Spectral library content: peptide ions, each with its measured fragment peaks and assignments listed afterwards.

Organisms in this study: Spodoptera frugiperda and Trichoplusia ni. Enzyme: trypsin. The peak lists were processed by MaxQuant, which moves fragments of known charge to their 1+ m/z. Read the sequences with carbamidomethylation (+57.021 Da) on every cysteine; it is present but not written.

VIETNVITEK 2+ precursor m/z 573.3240
(110.072 m/z, 60)
(120.081 m/z, 71)
(129.102 m/z, 164) (y1-H2O)
(130.086 m/z, 81) (y1-NH3)
(136.076 m/z, 77)
(143.118 m/z, 55)
(147.113 m/z, 196) (y1)
(158.092 m/z, 36)
(169.134 m/z, 40)
(175.119 m/z, 289)
(183.149 m/z, 40)
(185.092 m/z, 30)
(185.165 m/z, 1000) (a2)
(186.123 m/z, 33) (internal NV-CO)
(187.144 m/z, 60) (internal IT-CO)
(197.129 m/z, 34) (internal IT-H2O)
(198.087 m/z, 31) (internal TN-H2O)
(211.144 m/z, 30)
(213.087 m/z, 77) (internal ET-H2O)
(213.160 m/z, 289) (b2)
(214.119 m/z, 53) (internal NV)
(215.139 m/z, 91) (internal IT)
(216.098 m/z, 109) (internal TN)
(230.151 m/z, 32)
(231.097 m/z, 37) (internal ET)
(233.132 m/z, 48)
(243.133 m/z, 50) (internal IE)
(248.161 m/z, 113)
(258.145 m/z, 57) (y2-H2O)
(266.152 m/z, 30)
(276.156 m/z, 47) (y2)
(309.121 m/z, 33)
(315.167 m/z, 95) (internal TNV)
(326.172 m/z, 94)
(327.132 m/z, 81) (internal ETN-H2O)
(327.205 m/z, 52) (internal NVI)
(345.141 m/z, 86) (internal ETN)
(345.180 m/z, 87)
(359.239 m/z, 86)
(360.243 m/z, 177)
(362.204 m/z, 192)
(368.229 m/z, 61)
(369.233 m/z, 149)
(377.203 m/z, 254) (y3)
(398.204 m/z, 97)
(416.214 m/z, 59)
(426.195 m/z, 80)
(428.252 m/z, 46) (internal TNVI)
(444.208 m/z, 129) (internal ETNV)
(461.272 m/z, 72)
(472.285 m/z, 32)
(490.288 m/z, 149) (y4)
(539.274 m/z, 39)
(542.355 m/z, 35)
(554.350 m/z, 69)
(557.289 m/z, 33) (b5)
(589.357 m/z, 41) (y5)
(640.332 m/z, 31)
(703.398 m/z, 52) (y6)
(804.446 m/z, 142) (y7)
(904.439 m/z, 36)
(915.479 m/z, 78) (y8-H2O)
(933.488 m/z, 252) (y8)
(1046.577 m/z, 38) (y9)
Chance of being right: 0.99

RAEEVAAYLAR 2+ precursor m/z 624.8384
(110.072 m/z, 65)
(112.087 m/z, 31) (Imm-R-NH3)
(114.067 m/z, 17)
(115.087 m/z, 32)
(116.071 m/z, 18)
(119.082 m/z, 37)
(120.081 m/z, 27)
(129.103 m/z, 46)
(130.086 m/z, 17)
(136.076 m/z, 137) (Imm-Y)
(140.082 m/z, 12)
(141.102 m/z, 17)
(143.082 m/z, 16)
(147.113 m/z, 41)
(156.077 m/z, 50)
(157.109 m/z, 37) (y1-H2O)
(157.134 m/z, 13)
(158.093 m/z, 43) (y1-NH3)
(169.097 m/z, 17)
(173.129 m/z, 13)
(175.119 m/z, 211) (y1)
(183.125 m/z, 33)
(185.129 m/z, 16)
(191.085 m/z, 15)
(211.120 m/z, 20) (b2-NH3)
(219.080 m/z, 52)
(229.130 m/z, 39) (y2-NH3)
(246.156 m/z, 17) (y2)
(249.124 m/z, 12)
(250.127 m/z, 29)
(257.124 m/z, 21)
(260.197 m/z, 16)
(262.085 m/z, 16)
(294.181 m/z, 44)
(301.129 m/z, 31)
(332.164 m/z, 33)
(342.214 m/z, 19) (y3-NH3)
(357.189 m/z, 22) (b3)
(407.267 m/z, 12)
(469.203 m/z, 16) (b4-NH3)
(486.232 m/z, 23) (b4)
(593.344 m/z, 12) (y5)
(656.337 m/z, 24) (b6)
(664.377 m/z, 27) (y6)
(710.346 m/z, 26) (b7-NH3)
(727.375 m/z, 91) (b7)
(738.375 m/z, 22)
(763.447 m/z, 36) (y7)
(851.460 m/z, 43)
(862.442 m/z, 24) (a8)
(873.409 m/z, 23) (b8-NH3)
(890.437 m/z, 86) (b8)
(892.489 m/z, 37) (y8)
(945.454 m/z, 12)
(975.525 m/z, 29) (a9)
(986.498 m/z, 14) (b9-NH3)
(1003.522 m/z, 42) (b9)
(1021.532 m/z, 33) (y9)
(1046.563 m/z, 38) (a10)
(1074.558 m/z, 30) (b10)
(1092.569 m/z, 61) (y10)
(1189.622 m/z, 22)
(1231.645 m/z, 262)
(1248.670 m/z, 1000) (parent)
Chance of being right: 0.99

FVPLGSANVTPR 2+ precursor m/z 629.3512
(110.071 m/z, 454)
(120.081 m/z, 586) (Imm-F)
(122.071 m/z, 141)
(129.102 m/z, 254)
(130.086 m/z, 78)
(133.061 m/z, 36)
(136.075 m/z, 347)
(145.060 m/z, 24)
(147.113 m/z, 151)
(158.092 m/z, 25) (y1-NH3)
(175.119 m/z, 131) (y1)
(183.149 m/z, 881)
(186.123 m/z, 77)
(187.108 m/z, 26)
(197.128 m/z, 25)
(204.134 m/z, 617)
(211.144 m/z, 251)
(214.118 m/z, 25)
(215.138 m/z, 28)
(219.149 m/z, 382) (a2)
(230.113 m/z, 30)
(237.134 m/z, 41)
(246.155 m/z, 24)
(247.144 m/z, 77) (b2)
(249.159 m/z, 108)
(255.146 m/z, 128) (y2-NH3)
(268.165 m/z, 97) (internal PLG)
(272.171 m/z, 114) (y2)
(283.143 m/z, 322)
(285.133 m/z, 63)
(301.150 m/z, 134)
(302.132 m/z, 52)
(311.138 m/z, 67)
(319.160 m/z, 812)
(337.186 m/z, 30)
(355.194 m/z, 60) (internal PLGS)
(366.139 m/z, 23)
(369.186 m/z, 36)
(373.219 m/z, 96) (y3)
(384.204 m/z, 30)
(385.255 m/z, 86)
(406.212 m/z, 25)
(448.217 m/z, 69)
(466.228 m/z, 173)
(472.287 m/z, 45) (y4)
(481.165 m/z, 44)
(586.330 m/z, 100) (y5)
(611.277 m/z, 70)
(657.367 m/z, 95) (y6)
(743.261 m/z, 92)
(744.397 m/z, 131) (y7)
(757.393 m/z, 45)
(783.410 m/z, 31) (y8-H2O)
(784.400 m/z, 29) (y8-NH3)
(801.419 m/z, 1000) (y8)
(862.330 m/z, 35)
(890.328 m/z, 74)
(914.503 m/z, 391) (y9)
(924.487 m/z, 42)
(967.534 m/z, 30)
(993.546 m/z, 47) (y10-H2O)
(999.395 m/z, 32)
(1011.556 m/z, 571) (y10)
(1027.386 m/z, 31)
Chance of being right: 0.99

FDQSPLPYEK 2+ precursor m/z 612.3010
(110.072 m/z, 33)
(120.081 m/z, 990) (Imm-F)
(129.103 m/z, 87) (y1-H2O)
(130.087 m/z, 70) (y1-NH3)
(133.061 m/z, 40)
(136.076 m/z, 49) (Imm-Y)
(147.113 m/z, 113) (y1)
(166.053 m/z, 19)
(170.092 m/z, 34)
(171.077 m/z, 63)
(173.129 m/z, 23)
(175.119 m/z, 65)
(183.149 m/z, 72) (internal PL-CO)
(185.092 m/z, 23) (internal SP)
(185.165 m/z, 34)
(188.103 m/z, 43) (internal QS-CO)
(191.118 m/z, 47)
(198.088 m/z, 70) (internal QS-H2O)
(199.072 m/z, 53)
(201.124 m/z, 37)
(211.144 m/z, 69) (internal PL)
(213.160 m/z, 25)
(216.098 m/z, 75) (internal QS)
(217.098 m/z, 166)
(227.066 m/z, 23)
(233.129 m/z, 118) (internal PY-CO)
(235.108 m/z, 195) (a2)
(240.134 m/z, 60)
(244.093 m/z, 80) (internal DQ)
(258.146 m/z, 162) (y2-H2O)
(261.124 m/z, 155) (internal PY)
(263.103 m/z, 189) (b2)
(276.155 m/z, 190) (y2)
(278.114 m/z, 36)
(280.130 m/z, 47)
(296.088 m/z, 25)
(296.124 m/z, 60)
(313.115 m/z, 25) (internal DQS-H2O)
(314.096 m/z, 24)
(331.125 m/z, 40) (internal DQS)
(353.219 m/z, 19)
(358.209 m/z, 23)
(362.168 m/z, 29)
(390.164 m/z, 307) (internal PYE)
(408.177 m/z, 39)
(408.225 m/z, 21)
(439.219 m/z, 95) (y3)
(460.178 m/z, 22)
(478.192 m/z, 26) (b4)
(518.262 m/z, 60) (y4-H2O)
(536.272 m/z, 1000) (y4)
(548.227 m/z, 58)
(573.260 m/z, 30)
(600.303 m/z, 31) (internal PLPYE)
(631.346 m/z, 19) (y5-H2O)
(649.355 m/z, 67) (y5)
(687.340 m/z, 22)
(746.409 m/z, 312) (y6)
(815.420 m/z, 20)
(833.440 m/z, 153) (y7)
(943.489 m/z, 64) (y8-H2O)
(944.476 m/z, 70) (y8-NH3)
(961.498 m/z, 22) (y8)
(1076.527 m/z, 48) (y9)
Chance of being right: 0.99